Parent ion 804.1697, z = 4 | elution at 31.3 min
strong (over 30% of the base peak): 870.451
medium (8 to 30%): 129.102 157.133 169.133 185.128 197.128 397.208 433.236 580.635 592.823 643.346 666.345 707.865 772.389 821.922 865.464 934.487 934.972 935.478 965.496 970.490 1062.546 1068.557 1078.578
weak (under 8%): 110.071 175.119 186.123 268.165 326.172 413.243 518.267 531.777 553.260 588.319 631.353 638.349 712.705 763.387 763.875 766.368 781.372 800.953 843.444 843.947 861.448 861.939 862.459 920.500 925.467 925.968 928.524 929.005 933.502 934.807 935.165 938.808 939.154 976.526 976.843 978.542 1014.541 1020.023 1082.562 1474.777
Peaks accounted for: 175.119 y1 | 592.823 y11^2 | 643.346 y12^2 | 707.865 y13^2 | 772.389 y14^2 | 821.922 y15^2 | 870.451 y16^2 | 580.635 y16^3 | 934.972 y17^2 | 970.490 y18^2 | 1020.023 y19^2 | 1068.557 y20^2 | 712.705 y20^3 | 934.487 y26^3 | 185.128 b2 | 413.243 b4 | 965.496 b9 | 1078.578 b10 | 588.319 b11^2 | 1474.777 b14 | 763.387 y14-H2O^2 | 763.875 y14-NH3^2 | 861.448 y16-H2O^2 | 861.939 y16-NH3^2 | 925.968 y17-H2O^2 | 157.133 a2 | 169.133 internal PV-CO | 197.128 internal PV | 268.165 internal PVA | 326.172 internal IDP | 397.208 internal PVAE | 553.260 internal PPKDD | 666.345 internal PPKDDI | 935.478 y17^2+i
ID: AIIDPPKDDIPVAEPVEETPETAAAALRER, 0.90
Modifications: none
Formula: C140H229N37O49
Theoretical neutral mass: 3212.6565 Da
Error: -2.1 ppm
Bond coverage: 14 of 29
Organism: Akkermansia muciniphila
Residues whose order the peaks leave open: A1-I2, I3-D4, P5-D9, P20-E29

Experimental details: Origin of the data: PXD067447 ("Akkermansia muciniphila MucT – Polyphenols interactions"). The biological source of the sample is Akkermansia muciniphila ATCC BAA-835. Experimental condition: strain: MucT (ATCC BAA-835); material: cells; medium: basal medium; treatment: vehicle control; time: 21 h. Digested with trypsin. Spectra from Orbitrap Exploris 480, fragmentation method HCD.